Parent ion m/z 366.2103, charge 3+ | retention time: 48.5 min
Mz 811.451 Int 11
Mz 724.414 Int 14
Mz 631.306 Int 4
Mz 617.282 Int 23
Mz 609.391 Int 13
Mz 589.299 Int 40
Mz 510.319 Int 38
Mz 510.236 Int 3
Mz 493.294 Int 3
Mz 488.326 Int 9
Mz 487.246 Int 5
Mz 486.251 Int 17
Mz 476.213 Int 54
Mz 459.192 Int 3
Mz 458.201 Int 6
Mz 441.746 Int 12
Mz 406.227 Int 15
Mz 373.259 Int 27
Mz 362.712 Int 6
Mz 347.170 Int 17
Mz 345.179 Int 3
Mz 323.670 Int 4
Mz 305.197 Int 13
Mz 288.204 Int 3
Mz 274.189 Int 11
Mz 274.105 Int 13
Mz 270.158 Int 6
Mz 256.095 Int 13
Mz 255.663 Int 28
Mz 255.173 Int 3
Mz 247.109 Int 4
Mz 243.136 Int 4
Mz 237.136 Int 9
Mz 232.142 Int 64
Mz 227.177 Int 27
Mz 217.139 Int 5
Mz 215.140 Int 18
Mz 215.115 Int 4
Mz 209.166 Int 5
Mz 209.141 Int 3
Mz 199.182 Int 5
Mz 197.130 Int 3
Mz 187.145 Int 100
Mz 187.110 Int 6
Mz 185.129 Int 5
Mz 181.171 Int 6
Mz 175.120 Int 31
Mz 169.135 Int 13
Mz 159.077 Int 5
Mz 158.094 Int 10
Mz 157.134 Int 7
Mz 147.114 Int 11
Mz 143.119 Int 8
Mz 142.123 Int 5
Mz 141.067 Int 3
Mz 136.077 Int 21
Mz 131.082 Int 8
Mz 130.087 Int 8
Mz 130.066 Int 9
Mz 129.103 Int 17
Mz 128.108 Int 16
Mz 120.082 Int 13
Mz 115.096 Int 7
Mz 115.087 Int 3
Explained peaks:
- 131.082: internal AS-CO
- 141.067: internal AS-H2O
- 157.134: internal LA-CO
- 158.094: y1-NH3
- 159.077: internal AS
- 175.120: y1
- 185.129: internal LA
- 187.145: a2
- 197.130: b2-H2O
- 209.141: internal VH-CO
- 215.140: b2
- 237.136: internal VH
- 255.663: y4++
- 256.095: internal ASD-H2O
- 274.105: internal ASD
- 274.189: y2
- 305.197: y5++
- 362.712: y6++
- 373.259: y3
- 406.227: y7++
- 441.746: y8++
- 493.294: y4-NH3
- 510.319: y4
- 609.391: y5
- 724.414: y6
- 811.451: y7
Matches: {"TLASDVHVVR": "secure"}
Chemical formula: C47H81N15O15 | Monoisotopic mass: 1095.6037 Da | Precursor mass error: +4.9 ppm | Share of listed intensity explained: 48% | Source protein: Vacuolar protein sorting-associated protein 29 (733048, A0A8R2HT71) | Location: 51-60 | Measured neutral mass: 1095.609 Da

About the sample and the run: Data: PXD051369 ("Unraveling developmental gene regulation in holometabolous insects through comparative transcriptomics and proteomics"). organism=Bombyx mori. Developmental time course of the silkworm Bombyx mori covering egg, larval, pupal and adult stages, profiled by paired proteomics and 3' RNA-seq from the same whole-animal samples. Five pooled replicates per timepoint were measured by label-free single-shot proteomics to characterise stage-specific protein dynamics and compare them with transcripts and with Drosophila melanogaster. Experimental condition: material: whole animal; time: egg, freshly laid (white); stage: egg. Protein cleavage by trypsin. MS instrument: Orbitrap Exploris 480 | fragmentation: HCD.